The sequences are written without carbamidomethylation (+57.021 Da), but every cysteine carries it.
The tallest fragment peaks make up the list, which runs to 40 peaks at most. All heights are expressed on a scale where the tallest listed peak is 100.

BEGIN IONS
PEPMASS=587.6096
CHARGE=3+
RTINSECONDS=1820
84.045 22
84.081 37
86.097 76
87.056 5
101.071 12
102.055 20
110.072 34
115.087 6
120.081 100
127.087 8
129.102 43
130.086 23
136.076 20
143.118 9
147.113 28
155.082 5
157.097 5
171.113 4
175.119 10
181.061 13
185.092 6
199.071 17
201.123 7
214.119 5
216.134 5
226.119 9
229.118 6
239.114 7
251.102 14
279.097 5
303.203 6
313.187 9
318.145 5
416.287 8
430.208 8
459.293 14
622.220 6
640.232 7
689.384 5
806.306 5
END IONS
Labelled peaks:
84.08 → Imm-K-NH3
86.10 → Imm-L/I
110.07 → Imm-H
120.08 → Imm-F
127.09 → int. GP-CO
129.10 → y(1)-H2O
130.09 → y(1)-NH3
143.12 → int. LG-CO
147.11 → y(1)
155.08 → int. GP
157.10 → int. GV
171.11 → int. LG
185.09 → int. PS
201.12 → int. DL-CO
229.12 → int. DL
239.11 → b(2)
303.20 → y(3)
416.29 → y(4)
622.22 → b(7)-H2O
640.23 → b(7)
689.38 → y(7)
806.31 → b(9)-H2O
Proposed sequence: HTGDGDGPSFTSADLGVK (90%)
Molecular formula: C74H113N21O29
Monoisotopic mass: 1759.8013 Da
Mass error: +3.2 ppm
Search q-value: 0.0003
Precursor neutral mass: 1759.807 Da
Residues the ladder does not order: H1-T2, G3-G7, P8-T11, S12-D14, G16-V17

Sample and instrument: Proteolysis: trypsin. Fragmented by HCD.